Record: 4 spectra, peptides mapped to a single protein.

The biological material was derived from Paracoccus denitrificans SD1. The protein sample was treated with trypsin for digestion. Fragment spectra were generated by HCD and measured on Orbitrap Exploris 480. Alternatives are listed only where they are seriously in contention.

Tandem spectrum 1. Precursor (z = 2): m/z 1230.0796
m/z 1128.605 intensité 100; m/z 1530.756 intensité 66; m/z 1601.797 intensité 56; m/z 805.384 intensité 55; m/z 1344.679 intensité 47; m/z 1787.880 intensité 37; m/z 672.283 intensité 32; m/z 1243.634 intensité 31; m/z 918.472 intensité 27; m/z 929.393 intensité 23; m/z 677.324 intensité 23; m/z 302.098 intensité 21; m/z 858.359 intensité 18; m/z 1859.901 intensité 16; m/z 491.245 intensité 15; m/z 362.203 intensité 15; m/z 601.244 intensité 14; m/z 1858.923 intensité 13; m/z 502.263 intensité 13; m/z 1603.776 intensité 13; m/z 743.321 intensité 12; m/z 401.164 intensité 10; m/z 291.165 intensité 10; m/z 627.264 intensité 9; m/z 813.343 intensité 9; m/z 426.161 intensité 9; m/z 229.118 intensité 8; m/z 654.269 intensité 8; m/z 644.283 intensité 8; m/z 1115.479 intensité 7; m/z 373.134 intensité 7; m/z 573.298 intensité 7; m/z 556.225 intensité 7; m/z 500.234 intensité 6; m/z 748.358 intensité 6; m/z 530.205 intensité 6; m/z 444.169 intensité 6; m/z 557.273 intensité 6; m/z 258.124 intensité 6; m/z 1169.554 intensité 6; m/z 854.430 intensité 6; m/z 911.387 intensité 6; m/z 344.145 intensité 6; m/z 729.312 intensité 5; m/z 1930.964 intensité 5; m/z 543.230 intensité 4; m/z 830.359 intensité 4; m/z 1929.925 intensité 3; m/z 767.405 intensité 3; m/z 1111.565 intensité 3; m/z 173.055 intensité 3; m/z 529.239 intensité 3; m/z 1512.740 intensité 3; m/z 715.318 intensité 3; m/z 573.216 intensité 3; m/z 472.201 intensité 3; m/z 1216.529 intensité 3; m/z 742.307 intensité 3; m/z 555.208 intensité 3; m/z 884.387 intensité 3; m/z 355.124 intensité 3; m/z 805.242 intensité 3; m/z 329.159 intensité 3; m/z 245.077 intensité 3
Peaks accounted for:
  1128.605 y11
  1530.756 y14
  1601.797 y15
  805.384 y8
  1344.679 y13
  1787.880 y16
  672.283 b7
  1243.634 y12
  918.472 y9
  929.393 b9
  677.324 y6
  302.098 b3
  858.359 b8
  491.245 y5
  362.203 y4
  601.244 b6
  1858.923 y17
  401.164 b4
  291.165 y3
  229.118 EV internal
  654.269 b7-H2O
  644.283 a7
  1115.479 b10
  748.358 y7
  530.205 b5
  258.124 AW internal
  911.387 b9-H2O
  344.145 DEV internal
  1929.925 y18
  1111.565 y11-NH3
  173.055 b2
  1512.740 y14-H2O
  1216.529 b11
  329.159 AAW internal
  245.077 DE internal
Candidate peptides: {"GDEVEAAWAWTDPIIGAWEAGSK": "confident, 99%"}

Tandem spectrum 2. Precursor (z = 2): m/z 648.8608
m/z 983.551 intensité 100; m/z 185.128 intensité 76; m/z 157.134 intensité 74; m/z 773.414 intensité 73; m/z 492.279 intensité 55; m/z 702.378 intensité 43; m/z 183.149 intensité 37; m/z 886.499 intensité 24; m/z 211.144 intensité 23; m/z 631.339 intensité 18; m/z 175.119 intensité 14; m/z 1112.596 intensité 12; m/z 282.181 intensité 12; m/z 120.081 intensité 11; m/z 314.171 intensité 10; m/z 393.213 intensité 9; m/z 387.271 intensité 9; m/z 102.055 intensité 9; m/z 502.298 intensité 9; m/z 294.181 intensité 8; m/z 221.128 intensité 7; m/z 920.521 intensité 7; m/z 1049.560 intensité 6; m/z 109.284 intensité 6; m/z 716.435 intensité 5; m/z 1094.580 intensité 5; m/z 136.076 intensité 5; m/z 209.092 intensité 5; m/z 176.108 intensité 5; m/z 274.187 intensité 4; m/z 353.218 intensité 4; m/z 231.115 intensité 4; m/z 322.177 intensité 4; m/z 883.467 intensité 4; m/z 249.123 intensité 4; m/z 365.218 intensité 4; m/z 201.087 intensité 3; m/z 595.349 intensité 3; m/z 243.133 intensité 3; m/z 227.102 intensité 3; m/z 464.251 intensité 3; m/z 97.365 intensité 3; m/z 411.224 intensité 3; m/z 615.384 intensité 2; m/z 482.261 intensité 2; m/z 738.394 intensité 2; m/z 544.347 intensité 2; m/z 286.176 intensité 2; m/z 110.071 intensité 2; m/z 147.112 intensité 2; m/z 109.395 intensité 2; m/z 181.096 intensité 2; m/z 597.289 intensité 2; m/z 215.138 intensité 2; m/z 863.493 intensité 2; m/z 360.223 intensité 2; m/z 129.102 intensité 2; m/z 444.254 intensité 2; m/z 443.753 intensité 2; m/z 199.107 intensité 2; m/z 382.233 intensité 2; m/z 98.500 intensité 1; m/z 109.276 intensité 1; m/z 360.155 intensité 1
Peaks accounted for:
  983.551 y9
  185.128 b2
  157.134 a2
  773.414 y7
  492.279 y9^2
  702.378 y6
  183.149 PL-CO internal
  886.499 y8
  211.144 PL internal
  631.339 y5
  175.119 y1
  1112.596 y10
  282.181 PLA internal
  314.171 b3
  393.213 b4-H2O
  387.271 y3
  102.055 immonium E
  502.298 y4
  1094.580 y10-H2O
  209.092 EP-H2O internal
  274.187 y2
  353.218 PLAA internal
  201.087 AE internal
  595.349 b6
  243.133 LE internal
  227.102 EP internal
  411.224 b4
  482.261 PLAAE internal
  286.176 a3
  597.289 PLAAED internal
  215.138 LE-CO internal
  444.254 y8^2 M+1
  443.753 y8^2
  199.107 EP-CO internal
Candidate peptides: {"ALEPLAAEDIVR": "confident, 99%"}
Probably co-isolated: FTEGFTAALAAAK [z=2] - y1 147.112, b2 249.123, y4 360.223, y6 544.347, y7 615.384, y8 716.435, y9 863.493, y10 920.521, y11 1049.560

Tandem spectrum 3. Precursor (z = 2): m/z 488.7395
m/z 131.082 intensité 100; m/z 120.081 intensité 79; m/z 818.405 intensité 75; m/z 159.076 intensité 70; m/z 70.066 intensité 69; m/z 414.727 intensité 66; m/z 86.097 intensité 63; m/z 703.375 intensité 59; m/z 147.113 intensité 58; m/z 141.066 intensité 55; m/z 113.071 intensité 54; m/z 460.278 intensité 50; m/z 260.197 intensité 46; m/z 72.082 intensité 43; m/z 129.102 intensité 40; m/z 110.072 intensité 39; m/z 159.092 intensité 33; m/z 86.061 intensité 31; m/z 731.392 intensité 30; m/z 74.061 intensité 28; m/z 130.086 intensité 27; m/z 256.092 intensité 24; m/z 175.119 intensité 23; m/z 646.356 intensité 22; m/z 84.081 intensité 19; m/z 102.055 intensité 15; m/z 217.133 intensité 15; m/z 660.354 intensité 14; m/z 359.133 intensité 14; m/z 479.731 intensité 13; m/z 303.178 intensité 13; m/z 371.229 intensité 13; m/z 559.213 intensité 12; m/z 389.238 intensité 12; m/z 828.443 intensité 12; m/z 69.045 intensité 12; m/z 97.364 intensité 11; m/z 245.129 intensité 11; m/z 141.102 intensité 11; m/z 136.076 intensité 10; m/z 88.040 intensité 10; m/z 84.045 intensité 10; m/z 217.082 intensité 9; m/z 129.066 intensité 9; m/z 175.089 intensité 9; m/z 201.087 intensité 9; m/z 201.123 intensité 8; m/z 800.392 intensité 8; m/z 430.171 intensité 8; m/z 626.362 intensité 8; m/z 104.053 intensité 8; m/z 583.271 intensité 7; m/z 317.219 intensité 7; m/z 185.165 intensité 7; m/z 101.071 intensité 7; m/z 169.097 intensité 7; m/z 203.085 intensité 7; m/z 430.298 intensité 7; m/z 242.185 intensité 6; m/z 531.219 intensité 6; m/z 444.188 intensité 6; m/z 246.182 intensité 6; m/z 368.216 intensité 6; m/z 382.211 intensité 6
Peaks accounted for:
  131.082 a2
  818.405 y7
  159.076 b2
  86.097 immonium L/I
  703.375 y6
  147.113 y1
  141.066 b2-H2O
  460.278 y4
  260.197 y2
  129.102 y1-H2O
  159.092 immonium W
  74.061 immonium T
  130.086 y1-NH3
  256.092 b3-H2O
  646.356 y5
  84.081 immonium K-NH3
  102.055 immonium E
  359.133 DGW internal
  479.731 p-H2O^2
  371.229 y3-H2O
  389.238 y3
  88.040 immonium D
  84.045 immonium E-H2O
  217.082 TD internal
  201.087 AE internal
  800.392 y7-H2O
  430.171 DGWA internal
  242.185 y2-H2O
  444.188 GWAE internal
Candidate peptides: {"GTDGWAELK": "confident, 99%"}
Probably co-isolated: FPADDIAVK [z=2] - b2 245.129, y2 246.182, y3 317.219, y6 660.354, y7 731.392, y8 828.443

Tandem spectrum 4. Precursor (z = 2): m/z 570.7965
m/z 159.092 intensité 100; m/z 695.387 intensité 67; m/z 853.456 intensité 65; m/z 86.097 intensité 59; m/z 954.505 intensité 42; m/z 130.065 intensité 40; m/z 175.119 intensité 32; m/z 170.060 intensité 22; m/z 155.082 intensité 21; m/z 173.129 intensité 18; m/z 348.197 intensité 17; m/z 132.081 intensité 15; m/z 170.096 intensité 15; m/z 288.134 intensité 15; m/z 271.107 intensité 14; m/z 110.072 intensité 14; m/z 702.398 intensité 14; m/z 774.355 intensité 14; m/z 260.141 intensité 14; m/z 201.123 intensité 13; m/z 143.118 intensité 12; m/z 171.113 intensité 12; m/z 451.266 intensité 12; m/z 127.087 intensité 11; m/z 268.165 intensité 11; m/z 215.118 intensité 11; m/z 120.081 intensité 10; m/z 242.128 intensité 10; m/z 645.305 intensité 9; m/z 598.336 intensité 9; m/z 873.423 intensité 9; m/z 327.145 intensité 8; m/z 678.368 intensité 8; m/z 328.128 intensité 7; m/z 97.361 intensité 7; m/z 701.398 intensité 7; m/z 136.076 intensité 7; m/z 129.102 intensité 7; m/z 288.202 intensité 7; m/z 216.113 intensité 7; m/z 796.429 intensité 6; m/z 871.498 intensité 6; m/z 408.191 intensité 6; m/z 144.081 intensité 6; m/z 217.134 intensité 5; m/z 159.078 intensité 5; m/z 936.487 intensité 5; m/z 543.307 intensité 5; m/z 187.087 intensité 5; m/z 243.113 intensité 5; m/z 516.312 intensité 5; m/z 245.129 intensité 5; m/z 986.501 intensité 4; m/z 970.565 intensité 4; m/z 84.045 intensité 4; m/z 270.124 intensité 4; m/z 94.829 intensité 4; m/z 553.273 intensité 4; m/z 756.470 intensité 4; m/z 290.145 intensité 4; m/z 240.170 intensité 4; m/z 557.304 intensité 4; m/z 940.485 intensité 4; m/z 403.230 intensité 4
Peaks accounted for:
  159.092 immonium W
  695.387 y5
  853.456 y7
  86.097 immonium L/I
  954.505 y8
  175.119 y1
  348.197 y5^2
  288.134 b2
  260.141 a2
  451.266 y3
  120.081 immonium F
  598.336 y4
  327.145 b3-H2O
  678.368 y5-NH3
  136.076 immonium Y
  288.202 y2
  796.429 y6
  408.191 PFY internal
  217.134 PF-CO internal
  159.078 TG internal
  936.487 y8-H2O
  245.129 PF internal
  270.124 b2-H2O
Candidate peptides: {"WTGTPFYLR": "confident, 99%"}

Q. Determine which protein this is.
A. Glucose-6-phosphate 1-dehydrogenase (zwf, A1B3F0).

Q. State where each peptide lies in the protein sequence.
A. GTDGWAELK (113-121), ALEPLAAEDIVR (287-298), WTGTPFYLR (336-344), GDEVEAAWAWTDPIIGAWEAGSK (447-469).

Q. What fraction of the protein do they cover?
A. Covered: 53 of 500 residues = 11%.